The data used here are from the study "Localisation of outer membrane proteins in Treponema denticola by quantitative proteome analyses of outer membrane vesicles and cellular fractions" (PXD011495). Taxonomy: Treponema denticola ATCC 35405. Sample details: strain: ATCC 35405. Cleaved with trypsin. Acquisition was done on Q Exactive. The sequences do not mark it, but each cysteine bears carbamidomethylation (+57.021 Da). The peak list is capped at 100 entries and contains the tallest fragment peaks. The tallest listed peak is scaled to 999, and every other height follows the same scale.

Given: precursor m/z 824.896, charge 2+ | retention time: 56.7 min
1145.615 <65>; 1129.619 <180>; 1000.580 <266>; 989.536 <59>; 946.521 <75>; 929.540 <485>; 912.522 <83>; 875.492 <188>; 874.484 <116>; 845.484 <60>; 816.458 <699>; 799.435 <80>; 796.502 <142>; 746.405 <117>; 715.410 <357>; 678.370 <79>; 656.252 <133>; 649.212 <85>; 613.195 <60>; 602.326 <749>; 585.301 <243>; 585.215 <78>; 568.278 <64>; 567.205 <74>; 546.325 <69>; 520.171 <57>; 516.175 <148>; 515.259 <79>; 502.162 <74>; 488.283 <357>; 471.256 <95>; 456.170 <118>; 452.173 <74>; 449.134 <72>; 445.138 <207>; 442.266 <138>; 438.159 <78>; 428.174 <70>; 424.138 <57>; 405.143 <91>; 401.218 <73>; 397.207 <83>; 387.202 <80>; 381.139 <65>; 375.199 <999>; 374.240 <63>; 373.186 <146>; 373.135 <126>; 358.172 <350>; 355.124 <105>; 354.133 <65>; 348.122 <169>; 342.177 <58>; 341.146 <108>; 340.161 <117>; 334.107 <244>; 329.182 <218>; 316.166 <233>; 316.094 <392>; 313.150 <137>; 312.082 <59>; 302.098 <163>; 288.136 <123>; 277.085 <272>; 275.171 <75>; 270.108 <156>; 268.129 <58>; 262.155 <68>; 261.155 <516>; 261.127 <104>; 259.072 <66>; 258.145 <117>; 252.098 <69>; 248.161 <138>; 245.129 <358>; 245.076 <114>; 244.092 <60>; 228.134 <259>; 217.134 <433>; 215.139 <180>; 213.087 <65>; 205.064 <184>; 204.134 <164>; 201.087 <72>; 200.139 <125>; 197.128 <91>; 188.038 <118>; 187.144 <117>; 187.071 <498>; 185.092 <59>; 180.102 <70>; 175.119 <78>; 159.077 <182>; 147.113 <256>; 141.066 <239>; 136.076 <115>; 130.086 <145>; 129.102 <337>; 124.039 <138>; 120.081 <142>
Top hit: ADEGM(ox)EALTININGGK
P(correct): 0.99
Also possible: none close
Modifications: oxidation on M5
Chemical formula: C67H113N19O27S
Calculated mass: 1647.7774 Da
Protein: Lipoprotein (TDE_0626, Q73Q18)
Location: 286-301
Observed mass: 1647.777 Da
Annotated peaks: 147.113 -> y1 +K | 204.134 -> y2 +G | 261.155 -> y3 +G | 375.199 -> y4 +N | 488.283 -> y5 +I | 602.326 -> y6 +N | 715.410 -> y7 +I | 816.458 -> y8 +T | 929.540 -> y9 +L | 1000.580 -> y10 +A | 1129.619 -> y11 +E | 187.071 -> b2 +AD | 373.135 -> b4 +EG | 520.171 -> b5 +M(ox) | 649.212 -> b6 +E | 129.102 -> y1-H2O | 130.086 -> y1-NH3 | 358.172 -> y4-NH3 | 471.256 -> y5-NH3 | 585.301 -> y6-NH3 | 799.435 -> y8-NH3 | 912.522 -> y9-NH3 | 355.124 -> b4-H2O | 456.170 -> b5-CH4SO | 502.162 -> b5-H2O | 585.215 -> b6-CH4SO | 656.252 -> b7-CH4SO | 159.077 -> a2 | 187.144 -> internal LT-CO | 197.128 -> internal LT-H2O | 200.139 -> internal IN-CO | 201.087 -> internal EA | 205.064 -> internal GM(ox) | 215.139 -> internal LT | 228.134 -> internal IN | 245.076 -> internal DE | 259.072 -> internal M(ox)E-H2O | 277.085 -> internal M(ox)E | 302.098 -> internal DEG | 316.094 -> internal EGM(ox)-H2O | 329.182 -> internal TIN | 334.107 -> internal EGM(ox) | 342.177 -> internal NIN | 348.122 -> internal M(ox)EA | 405.143 -> internal GM(ox)EA | 442.266 -> internal LTIN | 449.134 -> internal DEGM(ox)
Likely interfering peptide: STPFAAQTVAETAVQK/2 at m/z 824.93, with 275.171 -> y2 | 374.240 -> y3 | 546.325 -> y5 | 746.405 -> y7 | 946.521 -> y9 | 1145.615 -> y11